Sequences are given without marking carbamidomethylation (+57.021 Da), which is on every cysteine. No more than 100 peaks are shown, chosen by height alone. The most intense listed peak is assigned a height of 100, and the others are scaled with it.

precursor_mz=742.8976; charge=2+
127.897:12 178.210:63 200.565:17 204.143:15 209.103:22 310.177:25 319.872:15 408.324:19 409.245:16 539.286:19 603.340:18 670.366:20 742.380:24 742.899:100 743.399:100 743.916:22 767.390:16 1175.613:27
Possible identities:
#1 HAEK(gg)APTNIVYK, probability 90%
Chemical formula: C66H105N19O20; Calculated monoisotopic mass: 1483.7783 Da; Precursor error: +1.6 ppm; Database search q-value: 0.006; Source protein: Replication protein A 32 kDa subunit (RPA2, P15927); Residues: 82-93; Measured neutral mass: 1483.781 Da
Interpreted peaks:
ion	m/z
y2	310.18
y3	409.25
b2	209.10
b10	1175.61
precursor 2+	742.90
precursor 2+ 13C	743.40

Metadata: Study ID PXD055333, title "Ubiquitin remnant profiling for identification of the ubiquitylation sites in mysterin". The sample was taken from Homo sapiens. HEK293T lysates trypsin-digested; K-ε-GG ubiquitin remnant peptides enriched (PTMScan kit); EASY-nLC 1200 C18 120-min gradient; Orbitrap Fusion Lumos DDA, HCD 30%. Proteins were digested with trypsin. Measured on Orbitrap Fusion Lumos (HCD).